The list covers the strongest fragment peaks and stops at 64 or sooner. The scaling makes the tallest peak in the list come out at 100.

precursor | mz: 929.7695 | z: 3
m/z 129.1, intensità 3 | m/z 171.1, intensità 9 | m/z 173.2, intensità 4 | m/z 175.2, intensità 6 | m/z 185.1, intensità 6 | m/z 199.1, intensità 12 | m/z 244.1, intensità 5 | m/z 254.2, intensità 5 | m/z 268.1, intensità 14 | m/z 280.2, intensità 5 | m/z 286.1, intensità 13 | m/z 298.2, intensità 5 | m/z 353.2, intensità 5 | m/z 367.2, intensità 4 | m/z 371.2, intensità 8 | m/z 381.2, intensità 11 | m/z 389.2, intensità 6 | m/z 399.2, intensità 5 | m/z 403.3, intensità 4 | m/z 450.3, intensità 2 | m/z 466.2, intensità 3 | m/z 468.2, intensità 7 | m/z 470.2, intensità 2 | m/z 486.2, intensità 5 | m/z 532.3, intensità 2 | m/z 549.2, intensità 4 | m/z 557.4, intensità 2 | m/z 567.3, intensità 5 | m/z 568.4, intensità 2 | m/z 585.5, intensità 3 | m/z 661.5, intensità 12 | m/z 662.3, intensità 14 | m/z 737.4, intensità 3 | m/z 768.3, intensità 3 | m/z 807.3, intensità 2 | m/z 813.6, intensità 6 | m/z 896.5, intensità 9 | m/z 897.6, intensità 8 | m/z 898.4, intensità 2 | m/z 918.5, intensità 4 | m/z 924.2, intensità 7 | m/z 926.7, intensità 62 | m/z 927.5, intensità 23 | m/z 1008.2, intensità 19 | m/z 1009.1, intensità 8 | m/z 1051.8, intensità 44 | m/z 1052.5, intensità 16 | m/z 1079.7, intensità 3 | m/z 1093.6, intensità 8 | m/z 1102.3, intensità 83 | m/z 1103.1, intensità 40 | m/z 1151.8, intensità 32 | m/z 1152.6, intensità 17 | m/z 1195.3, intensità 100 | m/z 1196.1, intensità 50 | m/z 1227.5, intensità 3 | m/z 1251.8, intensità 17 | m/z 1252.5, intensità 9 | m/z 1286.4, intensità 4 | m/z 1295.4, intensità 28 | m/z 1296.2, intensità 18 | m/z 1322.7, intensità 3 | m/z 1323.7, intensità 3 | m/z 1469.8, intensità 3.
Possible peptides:
1. TPSISVTSYPETSDYNLRDEEVER (0.99)
Mods: none
Formula: C118H183N31O47
Monoisotopic mass: 2786.2883 Da
Precursor mass error: -0.6 ppm
Explained intensity: 64%
Bond coverage: 15 of 23
Precursor neutral mass: 2786.287 Da
Order taken from the database: P10-E11, T12-D14, Y15-D19, V22-E23
Explained peaks:
175.2: y1
403.3: y3
532.3: y4
661.5: y5
1322.7: y10
813.6: y13(2+)
926.7: y15(2+)
1008.2: y16(2+)
1051.8: y17(2+)
1102.3: y18(2+)
1151.8: y19(2+)
1195.3: y20(2+)
1251.8: y21(2+)
1295.4: y22(2+)
896.5: y23(3+)
199.1: b2
286.1: b3
399.2: b4
486.2: b5
585.5: b6
268.1: b3-H2O
381.2: b4-H2O
468.2: b5-H2O
567.3: b6-H2O
918.5: b9-H2O
171.1: a2
371.2: a4
568.4: b6-H2O M+1
1323.7: y10 M+1

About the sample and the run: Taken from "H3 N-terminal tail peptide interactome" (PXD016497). Sample: Xenopus laevis. The sample: material: egg extract; extract: biotinylated H3.3 N-terminal tail peptide pull-down, streptavidin beads. Protein cleavage by trypsin. MS/MS on Orbitrap Fusion, fragmentation by HCD. MS2 resolution: low (0.5 m/z tolerance).